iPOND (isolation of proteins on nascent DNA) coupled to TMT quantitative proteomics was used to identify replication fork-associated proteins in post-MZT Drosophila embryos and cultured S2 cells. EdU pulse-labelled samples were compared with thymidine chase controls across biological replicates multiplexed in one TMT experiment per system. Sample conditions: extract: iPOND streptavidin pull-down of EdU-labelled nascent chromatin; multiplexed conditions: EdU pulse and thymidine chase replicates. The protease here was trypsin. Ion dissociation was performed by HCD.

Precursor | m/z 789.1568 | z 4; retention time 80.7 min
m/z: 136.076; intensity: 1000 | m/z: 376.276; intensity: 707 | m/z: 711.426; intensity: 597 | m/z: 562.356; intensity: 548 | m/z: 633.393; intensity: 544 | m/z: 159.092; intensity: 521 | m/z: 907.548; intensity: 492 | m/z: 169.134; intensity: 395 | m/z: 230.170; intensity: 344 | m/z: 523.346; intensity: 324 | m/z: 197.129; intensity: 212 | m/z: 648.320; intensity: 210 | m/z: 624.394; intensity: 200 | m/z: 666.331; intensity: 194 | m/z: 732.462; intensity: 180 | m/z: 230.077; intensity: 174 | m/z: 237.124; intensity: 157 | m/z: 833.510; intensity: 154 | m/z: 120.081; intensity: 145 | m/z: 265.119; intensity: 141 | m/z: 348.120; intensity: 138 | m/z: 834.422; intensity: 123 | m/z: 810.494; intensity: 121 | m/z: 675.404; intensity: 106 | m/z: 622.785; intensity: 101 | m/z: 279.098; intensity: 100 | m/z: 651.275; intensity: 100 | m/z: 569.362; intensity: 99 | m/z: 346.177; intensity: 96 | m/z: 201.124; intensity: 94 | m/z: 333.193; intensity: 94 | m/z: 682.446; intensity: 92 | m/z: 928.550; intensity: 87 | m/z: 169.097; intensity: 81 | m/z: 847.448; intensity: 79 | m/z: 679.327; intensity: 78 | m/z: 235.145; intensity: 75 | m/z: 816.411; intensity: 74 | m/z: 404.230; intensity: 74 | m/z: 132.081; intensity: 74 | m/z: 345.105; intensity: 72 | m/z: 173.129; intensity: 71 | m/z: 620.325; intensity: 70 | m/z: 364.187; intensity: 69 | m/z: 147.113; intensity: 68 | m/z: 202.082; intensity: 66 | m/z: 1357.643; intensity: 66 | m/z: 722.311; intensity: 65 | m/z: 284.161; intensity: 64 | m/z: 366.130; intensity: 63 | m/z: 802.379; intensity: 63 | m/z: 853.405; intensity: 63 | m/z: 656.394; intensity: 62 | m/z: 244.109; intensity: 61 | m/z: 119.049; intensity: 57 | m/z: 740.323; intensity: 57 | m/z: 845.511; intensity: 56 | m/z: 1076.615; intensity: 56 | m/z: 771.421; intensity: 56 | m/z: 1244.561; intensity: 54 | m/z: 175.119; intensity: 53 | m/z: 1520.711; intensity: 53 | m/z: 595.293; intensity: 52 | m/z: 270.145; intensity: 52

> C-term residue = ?
Lysine, i.e. K.

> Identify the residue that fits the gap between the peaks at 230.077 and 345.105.
Measured gap 115.028 versus residue mass 115.027: a match to aspartate (D).

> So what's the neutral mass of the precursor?
Take the m/z, subtract 1.00728, multiply what remains by 4, and you get 3152.598 Da.

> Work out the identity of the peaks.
{"Y immonium": 136.076, "y1": 376.276, "y4": 711.426, "y6": 907.548, "VP-CO internal": 169.134, "intact tag": 230.170, "y2": 523.346, "VP internal": 197.129, "y3": 624.394, "b2": 230.077, "YT-CO internal": 237.124, "F immonium": 120.081, "YT internal": 265.119, "y5": 810.494, "b9^2": 622.785, "PNK(+229.16) internal": 569.362, "TYV-H2O internal": 346.177, "VT internal": 201.124, "PNK(+229.16)L internal": 682.446, "b10^2": 679.327, "b3": 345.105, "VT-CO internal": 173.129, "TYV internal": 364.187, "a2": 202.082, "b10": 1357.643, "PVS internal": 284.161, "b12-H2O^2": 802.379, "SPNK(+229.16) internal": 656.394, "PNK(+229.16)LY internal": 845.511, "b9": 1244.561, "b11": 1520.711}

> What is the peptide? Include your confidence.
#1 NDDEDSPNK(+229.16)LYTYVTYVPVSTFK(+229.16)	firm

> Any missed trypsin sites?
Missed after K9; count 1.

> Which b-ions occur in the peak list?
b2, b3, b9, b10 and b11.

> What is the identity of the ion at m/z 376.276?
mz=376.276; ion=y1; description=the last residue (K), charge 1+

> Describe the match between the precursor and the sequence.
We calculate m/z 789.1563, so the error is +0.7 ppm.